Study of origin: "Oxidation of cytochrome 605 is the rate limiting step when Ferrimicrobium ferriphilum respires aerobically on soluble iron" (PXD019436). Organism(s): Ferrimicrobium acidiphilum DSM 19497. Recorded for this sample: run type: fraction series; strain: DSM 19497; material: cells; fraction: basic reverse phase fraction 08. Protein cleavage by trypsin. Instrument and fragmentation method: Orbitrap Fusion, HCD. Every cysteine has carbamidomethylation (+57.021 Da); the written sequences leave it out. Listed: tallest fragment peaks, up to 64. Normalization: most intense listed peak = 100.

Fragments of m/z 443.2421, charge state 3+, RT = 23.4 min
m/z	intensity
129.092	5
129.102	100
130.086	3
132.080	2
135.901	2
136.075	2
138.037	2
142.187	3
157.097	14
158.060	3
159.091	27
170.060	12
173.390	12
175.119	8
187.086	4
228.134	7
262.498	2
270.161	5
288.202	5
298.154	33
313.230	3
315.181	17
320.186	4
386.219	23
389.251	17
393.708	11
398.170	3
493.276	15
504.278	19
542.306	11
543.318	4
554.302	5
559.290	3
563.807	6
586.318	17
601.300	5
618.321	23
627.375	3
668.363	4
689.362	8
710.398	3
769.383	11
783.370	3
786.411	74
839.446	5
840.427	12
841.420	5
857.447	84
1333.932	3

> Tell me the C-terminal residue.
R, that is, arginine.

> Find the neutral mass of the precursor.
With 1.00728 as the proton mass, (m/z − 1.00728) × 3 = 1326.704 Da.

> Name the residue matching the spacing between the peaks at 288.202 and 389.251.
They sit 101.049 apart, and that matches threonine (T) (residue mass 101.048).

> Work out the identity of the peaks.
129.10: a2, 157.10: b2, 159.09: imm(W), 175.12: y1, 288.20: y2, 315.18: a3, 320.19: b6++, 386.22: internal WKA, 389.25: y3, 393.71: y7++, 398.17: internal PAND, 493.28: y9++, 504.28: y4, 542.31: b5, 586.32: y10++, 601.30: y5-NH3, 618.32: y5, 689.36: y6, 710.40: b7, 769.38: y7-NH3, 786.41: y7, 839.45: y8-H2O, 840.43: y8-NH3, 857.45: y8

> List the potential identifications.
GVWKAPANDTIR [0.99]

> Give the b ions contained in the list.
b2, b5, b6 and b7.